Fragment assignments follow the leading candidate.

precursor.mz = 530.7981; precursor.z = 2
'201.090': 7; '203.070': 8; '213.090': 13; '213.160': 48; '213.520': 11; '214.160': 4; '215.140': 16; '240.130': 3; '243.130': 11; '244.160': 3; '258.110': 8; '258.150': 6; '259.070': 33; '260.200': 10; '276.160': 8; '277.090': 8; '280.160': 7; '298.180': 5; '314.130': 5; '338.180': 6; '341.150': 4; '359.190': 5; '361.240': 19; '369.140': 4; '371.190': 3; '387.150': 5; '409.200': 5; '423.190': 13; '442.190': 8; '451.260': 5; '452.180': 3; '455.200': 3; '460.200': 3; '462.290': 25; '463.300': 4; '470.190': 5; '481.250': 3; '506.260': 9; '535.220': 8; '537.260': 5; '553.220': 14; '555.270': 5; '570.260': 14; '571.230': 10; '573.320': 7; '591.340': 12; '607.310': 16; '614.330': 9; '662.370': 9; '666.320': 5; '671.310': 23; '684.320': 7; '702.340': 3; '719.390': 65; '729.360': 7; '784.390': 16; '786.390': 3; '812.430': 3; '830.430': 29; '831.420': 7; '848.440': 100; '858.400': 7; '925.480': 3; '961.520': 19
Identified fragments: 213.160 b2 | 215.140 internal TL | 258.110 internal EGA | 260.200 y2 | 361.240 y3 | 371.190 internal LEGA | 387.150 internal EGAE | 462.290 y4 | 573.320 y5-H2O | 591.340 y5 | 662.370 y6 | 719.390 y7 | 830.430 y8-H2O | 831.420 y8-NH3 | 848.440 y8 | 961.520 y9
Candidate: VLEGAETTLK (confidence 99%)
Theoretical neutral mass: 1059.5812 Da; Explained intensity: 51%; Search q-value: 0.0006; Protein: Haloacid dehalogenase-like hydrolase domain-containing protein 3 (Hdhd3, A6J7V3); Protein positions: 113-122

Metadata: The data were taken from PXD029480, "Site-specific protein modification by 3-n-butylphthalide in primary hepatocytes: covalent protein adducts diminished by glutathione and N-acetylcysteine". The sample was prepared from Rattus norvegicus. The study compares the hepatotoxicity of 3-n-butylphthalide and its major metabolites in primary human and rat hepatocytes, and maps covalent protein adducts formed by the reactive metabolite 3-OH-NBP. It also tests whether glutathione or N-acetylcysteine reduces these adducts. The single deposited run appears to be a control sample from rat hepatocytes. Protease used: trypsin. The peptides were measured on Q Exactive HF-X.